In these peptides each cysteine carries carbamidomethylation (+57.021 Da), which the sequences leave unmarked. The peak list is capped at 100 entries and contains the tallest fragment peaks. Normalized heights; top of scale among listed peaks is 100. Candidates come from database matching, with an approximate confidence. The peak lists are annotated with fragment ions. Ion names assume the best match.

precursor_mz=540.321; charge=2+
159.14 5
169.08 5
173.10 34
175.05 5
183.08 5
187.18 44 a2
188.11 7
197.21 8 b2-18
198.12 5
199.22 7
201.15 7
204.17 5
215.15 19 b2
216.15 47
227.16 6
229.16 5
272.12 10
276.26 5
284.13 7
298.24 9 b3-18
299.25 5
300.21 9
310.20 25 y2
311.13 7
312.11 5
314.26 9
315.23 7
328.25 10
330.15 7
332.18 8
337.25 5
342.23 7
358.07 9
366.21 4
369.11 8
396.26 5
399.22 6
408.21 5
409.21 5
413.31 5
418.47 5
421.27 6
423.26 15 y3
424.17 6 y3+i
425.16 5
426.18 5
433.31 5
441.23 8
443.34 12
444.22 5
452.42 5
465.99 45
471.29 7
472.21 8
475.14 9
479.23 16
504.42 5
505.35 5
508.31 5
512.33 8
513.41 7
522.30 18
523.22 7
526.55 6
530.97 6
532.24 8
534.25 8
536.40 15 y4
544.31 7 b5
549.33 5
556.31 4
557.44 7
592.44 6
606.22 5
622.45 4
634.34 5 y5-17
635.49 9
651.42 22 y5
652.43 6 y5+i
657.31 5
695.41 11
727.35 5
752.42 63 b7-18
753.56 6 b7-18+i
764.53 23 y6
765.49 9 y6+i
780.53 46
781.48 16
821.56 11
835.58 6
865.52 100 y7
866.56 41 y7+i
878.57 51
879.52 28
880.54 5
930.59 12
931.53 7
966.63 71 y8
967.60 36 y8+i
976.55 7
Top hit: ITTLDLLYK
Confidence: very high
PTMs: none
Molecular formula: C51H86N10O15
Theoretical neutral mass: 1078.6274 Da
Intensity explained: 41%
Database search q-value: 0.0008
Order taken from the database: Y8-K9

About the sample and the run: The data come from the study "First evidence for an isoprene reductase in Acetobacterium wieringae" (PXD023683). Experimental condition: organism: enrichment culture (Acetobacterium wieringae and Comamonas sp.); material: cells; medium: H2/bicarbonate minimal medium; treatment: isoprene; time: 10 days. Cleavage enzyme: trypsin. The instrument was Orbitrap Fusion Lumos, and the fragmentation method was HCD. The fragment scans are low resolution (about ±0.5 m/z).